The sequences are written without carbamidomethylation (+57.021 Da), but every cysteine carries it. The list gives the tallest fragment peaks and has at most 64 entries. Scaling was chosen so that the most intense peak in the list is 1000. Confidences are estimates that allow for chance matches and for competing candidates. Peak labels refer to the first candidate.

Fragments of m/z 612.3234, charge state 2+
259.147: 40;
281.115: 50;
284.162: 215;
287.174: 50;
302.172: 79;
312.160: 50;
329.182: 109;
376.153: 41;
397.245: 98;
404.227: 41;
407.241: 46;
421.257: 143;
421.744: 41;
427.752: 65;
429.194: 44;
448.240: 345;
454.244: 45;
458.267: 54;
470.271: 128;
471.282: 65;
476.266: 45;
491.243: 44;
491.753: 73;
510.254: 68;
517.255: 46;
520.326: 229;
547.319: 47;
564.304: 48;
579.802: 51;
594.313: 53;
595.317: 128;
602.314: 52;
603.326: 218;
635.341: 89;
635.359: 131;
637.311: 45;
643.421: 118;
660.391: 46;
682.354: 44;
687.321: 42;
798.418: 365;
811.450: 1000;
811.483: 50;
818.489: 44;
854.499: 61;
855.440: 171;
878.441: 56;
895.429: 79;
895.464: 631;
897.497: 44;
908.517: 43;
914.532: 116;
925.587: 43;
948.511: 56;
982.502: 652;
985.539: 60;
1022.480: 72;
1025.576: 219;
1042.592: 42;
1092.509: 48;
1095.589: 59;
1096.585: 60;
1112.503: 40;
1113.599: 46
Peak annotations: 421.26 -> y(3) | 520.33 -> y(4) | 635.36 -> y(5) | 798.42 -> y(6) | 895.46 -> y(7) | 448.24 -> y(7)++ | 982.50 -> y(8) | 491.75 -> y(8)++ | 1095.59 -> y(9) | 329.18 -> b(3) | 404.23 -> y(3)-NH3 | 878.44 -> y(7)-NH3 | 312.16 -> b(3)-NH3 | 603.33 -> prec-H2O++ | 376.15 -> internal-PYD | 1096.59 -> y(9) iso1
Ranked matches: {"QLSPYDVFVR": 0.99}
Formula: C57H86N14O16
Monoisotopic mass: 1222.6346 Da
Explained intensity: 43%
Bonds covered: 7 of 9
Observed mass: 1222.632 Da

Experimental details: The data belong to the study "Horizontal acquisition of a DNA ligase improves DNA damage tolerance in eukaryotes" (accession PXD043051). The sample derives from Adineta vaga. Sample conditions: material: whole animal soluble protein extract. Digested with trypsin. The instrument used was timsTOF Pro.